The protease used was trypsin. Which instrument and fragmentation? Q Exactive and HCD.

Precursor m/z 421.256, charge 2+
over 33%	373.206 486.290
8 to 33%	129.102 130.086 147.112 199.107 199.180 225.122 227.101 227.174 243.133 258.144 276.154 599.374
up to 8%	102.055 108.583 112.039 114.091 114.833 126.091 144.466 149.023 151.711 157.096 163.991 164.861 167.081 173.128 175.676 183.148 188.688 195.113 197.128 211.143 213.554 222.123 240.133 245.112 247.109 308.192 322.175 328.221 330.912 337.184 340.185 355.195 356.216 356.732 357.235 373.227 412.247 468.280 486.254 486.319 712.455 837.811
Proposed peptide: IELIPEK 0.35; alternatively LELLPEK 0.35; alternatively EILIPEK 0.25
Peak annotations for the leading candidate:
102.055  Imm-E
129.102  y_1-18
130.086  y_1-17
147.112  y_1
183.148  internal IP-28
199.107  internal PE-28
199.180  internal LI-28
211.143  internal IP
225.122  b_2-18
227.101  internal PE
227.174  internal LI
243.133  b_2
258.144  y_2-18
276.154  y_2
322.175  internal IPE-18
328.221  a_3
340.185  internal IPE
355.195  y_3-18
356.216  b_3
373.206  y_3
412.247  parent-18(2+)
468.280  y_4-18
486.290  y_4
599.374  y_5